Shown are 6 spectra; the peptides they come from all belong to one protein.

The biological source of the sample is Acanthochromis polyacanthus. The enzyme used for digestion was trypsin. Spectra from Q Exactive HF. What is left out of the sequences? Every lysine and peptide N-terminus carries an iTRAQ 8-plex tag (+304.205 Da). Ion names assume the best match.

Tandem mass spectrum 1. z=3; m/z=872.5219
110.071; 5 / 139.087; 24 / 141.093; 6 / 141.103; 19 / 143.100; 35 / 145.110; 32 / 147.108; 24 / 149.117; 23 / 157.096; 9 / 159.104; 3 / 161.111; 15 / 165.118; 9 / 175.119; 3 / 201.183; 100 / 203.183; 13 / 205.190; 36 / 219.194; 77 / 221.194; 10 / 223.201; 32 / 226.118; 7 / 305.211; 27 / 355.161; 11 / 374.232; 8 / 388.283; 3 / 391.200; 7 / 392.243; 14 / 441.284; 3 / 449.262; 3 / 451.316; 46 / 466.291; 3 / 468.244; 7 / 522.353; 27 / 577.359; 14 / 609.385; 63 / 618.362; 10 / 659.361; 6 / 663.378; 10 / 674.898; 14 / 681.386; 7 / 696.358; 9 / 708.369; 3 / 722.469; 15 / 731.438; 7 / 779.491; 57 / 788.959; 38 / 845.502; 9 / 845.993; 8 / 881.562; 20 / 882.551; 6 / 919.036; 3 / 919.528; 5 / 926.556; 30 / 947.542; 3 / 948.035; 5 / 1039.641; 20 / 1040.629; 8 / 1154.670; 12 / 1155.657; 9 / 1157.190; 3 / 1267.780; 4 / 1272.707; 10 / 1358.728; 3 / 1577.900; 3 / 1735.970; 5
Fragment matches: 451.316 is y1 +K, 522.353 is y2 +A, 609.385 is y3 +S, 722.469 is y4 +I, 779.491 is y5 +G, 926.556 is y6 +F, 1039.641 is y7 +L, 1154.670 is y8 +D, 392.243 is b1 +S, 449.262 is b2 +G, 881.562 is b3 +K, 441.284 is b3^2, 618.362 is b6^2 +PQE, 674.898 is b7^2 +L, 731.438 is b8^2 +L, 788.959 is b9^2 +D, 845.502 is b10^2 +L, 919.036 is b11^2 +F, 947.542 is b12^2 +G, 355.161 is int PQE, 468.244 is int PQEL, 696.358 is int PQELLD, 305.211 is intact tag
Sequences that fit:
1. SGKPQELLDLFGISAK (near certain, 99%)

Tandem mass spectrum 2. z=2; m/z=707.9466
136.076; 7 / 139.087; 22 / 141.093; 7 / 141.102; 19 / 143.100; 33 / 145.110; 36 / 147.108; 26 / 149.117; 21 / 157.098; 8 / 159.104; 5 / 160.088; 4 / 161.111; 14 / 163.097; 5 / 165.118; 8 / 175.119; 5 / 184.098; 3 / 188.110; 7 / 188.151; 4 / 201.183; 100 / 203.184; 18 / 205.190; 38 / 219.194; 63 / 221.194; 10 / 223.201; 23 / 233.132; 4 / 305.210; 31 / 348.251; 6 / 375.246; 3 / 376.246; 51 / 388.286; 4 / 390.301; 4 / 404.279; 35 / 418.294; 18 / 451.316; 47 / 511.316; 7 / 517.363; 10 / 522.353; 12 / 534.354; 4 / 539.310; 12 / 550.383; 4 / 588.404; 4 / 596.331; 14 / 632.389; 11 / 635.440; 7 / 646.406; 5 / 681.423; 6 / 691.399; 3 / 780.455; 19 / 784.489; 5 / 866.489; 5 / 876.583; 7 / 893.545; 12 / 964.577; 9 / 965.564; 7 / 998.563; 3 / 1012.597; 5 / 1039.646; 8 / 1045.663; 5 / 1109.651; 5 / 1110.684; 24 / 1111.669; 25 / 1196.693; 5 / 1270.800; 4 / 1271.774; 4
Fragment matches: 451.316 is y1 +K, 522.353 is y2 +A, 635.440 is y3 +L, 876.583 is y6 +GLA, 1039.646 is y7 +Y, 376.246 is b1 +A, 539.310 is b2 +Y, 596.331 is b3 +G, 780.455 is b5 +LA, 893.545 is b6 +L, 964.577 is b7 +A, 691.399 is b4-H2O, 348.251 is a1, 511.316 is a2, 136.076 is Y immonium, 305.210 is intact tag
Sequences that fit:
1. AYGLALAK (near certain, 99%)
Apparently also in the isolation window: VIDYAVK, 2+, precursor 708.44. Ions: 517.363 is b2, 550.383 is y2, 632.389 is b3, 784.489 is y4, 866.489 is b5, 965.564 is b6, 1012.597 is y6

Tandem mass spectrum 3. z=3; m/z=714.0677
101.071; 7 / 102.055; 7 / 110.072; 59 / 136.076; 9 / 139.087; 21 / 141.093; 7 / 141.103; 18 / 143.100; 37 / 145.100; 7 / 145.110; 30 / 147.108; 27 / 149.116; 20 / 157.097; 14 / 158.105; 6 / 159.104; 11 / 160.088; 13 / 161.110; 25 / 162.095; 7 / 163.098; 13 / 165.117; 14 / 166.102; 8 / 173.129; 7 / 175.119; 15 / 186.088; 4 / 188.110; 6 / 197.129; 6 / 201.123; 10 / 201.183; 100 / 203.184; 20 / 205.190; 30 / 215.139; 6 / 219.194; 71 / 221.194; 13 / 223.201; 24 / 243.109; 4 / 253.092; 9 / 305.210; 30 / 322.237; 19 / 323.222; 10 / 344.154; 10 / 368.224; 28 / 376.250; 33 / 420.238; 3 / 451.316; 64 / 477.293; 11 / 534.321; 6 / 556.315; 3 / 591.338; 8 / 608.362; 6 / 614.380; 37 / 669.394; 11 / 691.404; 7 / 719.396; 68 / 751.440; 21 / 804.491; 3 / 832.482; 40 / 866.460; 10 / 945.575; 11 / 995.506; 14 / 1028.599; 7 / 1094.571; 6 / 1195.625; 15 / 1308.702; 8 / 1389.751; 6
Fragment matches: 451.316 is y1 +K, 614.380 is y2 +Y, 751.440 is y3 +H, 866.460 is y4 +D, 995.506 is y5 +E, 1094.571 is y6 +V, 1195.625 is y7 +T, 1308.702 is y8 +I, 376.250 is b1 +A, 477.293 is b2 +T, 534.321 is b3 +G, 591.338 is b4 +G, 719.396 is b5 +Q, 832.482 is b6 +I, 945.575 is b7 +I, 1389.751 is b11, 1028.599 is b8-H2O, 691.404 is a5, 804.491 is a6, 243.109 is int GGQ, 344.154 is int TGGQ, 101.071 is Q immonium, 102.055 is E immonium, 110.072 is H immonium, 136.076 is Y immonium, 305.210 is intact tag
Sequences that fit:
1. ATGGQIITVEDHYK (near certain, 99%)

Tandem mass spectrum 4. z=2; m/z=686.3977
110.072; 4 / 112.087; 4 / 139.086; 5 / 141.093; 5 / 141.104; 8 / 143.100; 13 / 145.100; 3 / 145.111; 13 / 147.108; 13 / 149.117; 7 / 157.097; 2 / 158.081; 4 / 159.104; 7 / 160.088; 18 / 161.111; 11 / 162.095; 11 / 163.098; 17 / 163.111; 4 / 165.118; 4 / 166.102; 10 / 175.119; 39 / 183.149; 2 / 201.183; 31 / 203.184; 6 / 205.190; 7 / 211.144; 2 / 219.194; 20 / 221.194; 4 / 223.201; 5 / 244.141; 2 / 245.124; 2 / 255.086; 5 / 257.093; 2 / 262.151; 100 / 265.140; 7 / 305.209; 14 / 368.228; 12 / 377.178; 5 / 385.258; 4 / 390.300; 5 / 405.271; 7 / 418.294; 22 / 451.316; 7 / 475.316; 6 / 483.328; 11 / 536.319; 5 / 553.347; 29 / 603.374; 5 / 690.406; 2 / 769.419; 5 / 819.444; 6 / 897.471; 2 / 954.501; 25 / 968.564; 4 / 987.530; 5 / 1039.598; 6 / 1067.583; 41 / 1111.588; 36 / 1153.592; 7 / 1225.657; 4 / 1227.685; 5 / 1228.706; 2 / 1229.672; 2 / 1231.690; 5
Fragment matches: 175.119 is y1 +R, 385.258 is y3 +PL, 553.347 is y5 +PA, 769.419 is y7 +SE, 897.471 is y8 +Q, 954.501 is y9 +G, 418.294 is b1 +L, 475.316 is b2 +G, 603.374 is b3 +Q, 690.406 is b4 +S, 819.444 is b5 +E, 987.530 is b7 +PA, 368.228 is y3-NH3, 536.319 is y5-NH3, 1067.583 is b8-NH3, 390.300 is a1, 112.087 is R-NH3 immonium, 305.209 is intact tag
Sequences that fit:
1. LGQSEPAPLR (near certain, 99%)

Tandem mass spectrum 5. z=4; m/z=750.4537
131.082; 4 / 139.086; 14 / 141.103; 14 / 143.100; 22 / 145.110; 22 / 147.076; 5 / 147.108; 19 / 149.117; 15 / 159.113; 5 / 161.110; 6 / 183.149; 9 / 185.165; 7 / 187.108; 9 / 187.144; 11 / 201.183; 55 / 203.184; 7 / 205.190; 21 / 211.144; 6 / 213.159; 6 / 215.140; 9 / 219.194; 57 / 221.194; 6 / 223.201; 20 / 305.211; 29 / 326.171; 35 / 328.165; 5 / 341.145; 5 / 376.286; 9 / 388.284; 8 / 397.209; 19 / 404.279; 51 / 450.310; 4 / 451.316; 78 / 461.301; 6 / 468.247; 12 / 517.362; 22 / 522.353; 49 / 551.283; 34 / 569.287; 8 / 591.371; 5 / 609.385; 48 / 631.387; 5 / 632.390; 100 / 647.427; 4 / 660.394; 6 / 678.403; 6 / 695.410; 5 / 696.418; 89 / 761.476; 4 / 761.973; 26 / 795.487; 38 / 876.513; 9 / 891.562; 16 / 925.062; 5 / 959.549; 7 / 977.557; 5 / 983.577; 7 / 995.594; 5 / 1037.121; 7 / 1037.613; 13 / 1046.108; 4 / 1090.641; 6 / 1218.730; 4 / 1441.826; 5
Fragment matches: 451.316 is y1 +K, 522.353 is y2 +A, 609.385 is y3 +S, 696.418 is y4 +S, 795.487 is y5 +V, 404.279 is b1 +V, 517.362 is b2 +I, 632.390 is b3 +D, 876.513 is b5 +PF, 977.557 is b6 +T, 1090.641 is b7 +I, 761.973 is b8^2 +K, 995.594 is b13^2, 1046.108 is b14^2 +T, 591.371 is y3-H2O, 678.403 is y4-H2O, 959.549 is b6-H2O, 376.286 is a1, 159.113 is int VS-CO, 183.149 is int PL-CO, 185.165 is int IV-CO, 187.108 is int VS, 187.144 is int TI-CO, 211.144 is int PL, 213.159 is int IV, 215.140 is int TI, 326.171 is int IDP, 397.209 is int PLDA, 468.247 is int PLDAA, 569.287 is int PLDAAT, 891.562 is int PFTIK, 305.211 is intact tag
Sequences that fit:
1. VIDPFTIKPLDAATIVSSAK (near certain, 99%)

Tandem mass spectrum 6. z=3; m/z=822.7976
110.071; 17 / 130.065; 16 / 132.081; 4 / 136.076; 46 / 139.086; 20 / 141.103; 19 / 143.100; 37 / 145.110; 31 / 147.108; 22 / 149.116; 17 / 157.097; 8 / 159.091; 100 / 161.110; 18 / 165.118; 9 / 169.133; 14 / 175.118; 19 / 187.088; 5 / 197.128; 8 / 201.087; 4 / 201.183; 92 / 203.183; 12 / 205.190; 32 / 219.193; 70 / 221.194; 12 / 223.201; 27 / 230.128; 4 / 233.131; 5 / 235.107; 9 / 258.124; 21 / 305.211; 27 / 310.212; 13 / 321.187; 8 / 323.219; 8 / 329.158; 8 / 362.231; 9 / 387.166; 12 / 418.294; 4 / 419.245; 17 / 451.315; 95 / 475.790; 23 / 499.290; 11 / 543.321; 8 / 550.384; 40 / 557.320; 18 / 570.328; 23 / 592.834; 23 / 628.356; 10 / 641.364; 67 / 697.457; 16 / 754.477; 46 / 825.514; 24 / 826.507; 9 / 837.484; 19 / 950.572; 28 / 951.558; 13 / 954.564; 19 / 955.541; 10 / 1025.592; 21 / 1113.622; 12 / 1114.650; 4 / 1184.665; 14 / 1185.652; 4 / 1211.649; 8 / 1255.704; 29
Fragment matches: 451.315 is y1 +K, 550.384 is y2 +V, 697.457 is y3 +F, 754.477 is y4 +G, 825.514 is y5 +A, 954.564 is y6 +E, 1025.592 is y7 +A, 1211.649 is y8 +W, 362.231 is b1 +G, 499.290 is b2 +H, 570.328 is b3 +A, 641.364 is b4 +A, 321.187 is b4^2, 837.484 is b6 +PV, 419.245 is b6^2, 950.572 is b7 +L, 475.790 is b7^2, 1113.622 is b8 +Y, 557.320 is b8^2, 1184.665 is b9 +A, 592.834 is b9^2, 1255.704 is b10 +A, 628.356 is b10^2, 169.133 is int PV-CO, 197.128 is int PV, 201.087 is int AE, 230.128 is int AW-CO, 235.107 is int YA, 258.124 is int AW, 310.212 is int PVL, 329.158 is int AAW, 387.166 is int WAE, 110.071 is H immonium, 136.076 is Y immonium, 159.091 is W immonium, 305.211 is intact tag
Sequences that fit:
1. GHAAPVLYAAWAEAGFVK (near certain, 99%)

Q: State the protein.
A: Transketolase (A0A3Q1FBG6).

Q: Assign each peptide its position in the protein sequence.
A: GHAAPVLYAAWAEAGFVK (76-93), LGQSEPAPLR (187-196), AYGLALAK (324-331), VIDPFTIKPLDAATIVSSAK (535-554), ATGGQIITVEDHYK (555-568), SGKPQELLDLFGISAK (599-614).

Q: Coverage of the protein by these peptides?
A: The covered part amounts to 86 of 626 residues (14%).